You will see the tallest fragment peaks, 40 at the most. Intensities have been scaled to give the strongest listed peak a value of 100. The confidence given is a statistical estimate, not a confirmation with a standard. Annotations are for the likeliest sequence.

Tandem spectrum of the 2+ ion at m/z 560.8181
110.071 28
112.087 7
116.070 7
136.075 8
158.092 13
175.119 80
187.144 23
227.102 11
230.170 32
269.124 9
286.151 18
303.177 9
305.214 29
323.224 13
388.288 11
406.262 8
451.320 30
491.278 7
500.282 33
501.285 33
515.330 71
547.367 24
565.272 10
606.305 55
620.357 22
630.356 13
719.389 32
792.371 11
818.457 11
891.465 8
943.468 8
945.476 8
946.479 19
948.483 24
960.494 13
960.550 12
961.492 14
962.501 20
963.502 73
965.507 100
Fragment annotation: y1 +R = 175.119; y2 +Q = 303.177; y4 +LV = 515.330; y5 +D = 630.356; b2 +[TMTpro]-GE = 491.278; b3 +D = 606.305; b4 +L = 719.389; b5 +V = 818.457; y1-NH3 = 158.092; y2-NH3 = 286.151; R-NH3 immonium = 112.087; cleaved tag = 305.214
Call: [TMTpro]-GEDLVQR 99%
Molecular formula: C41[13C]7H82N12[15N]2O16
Calculated mass: 1119.6209 Da
Mass error: +0.7 ppm
Explained intensity: 36%
Protein: Utrophin (Utrn, E9Q6R7)
Organism: Mus musculus
Neutral mass: 1119.622 Da

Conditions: The sample comes from Mus musculus. Sample details: material: chondrocytes; extract: total protein (unenriched); fraction: 01. Digestion was done with trypsin. Acquisition was done on Orbitrap Fusion Lumos.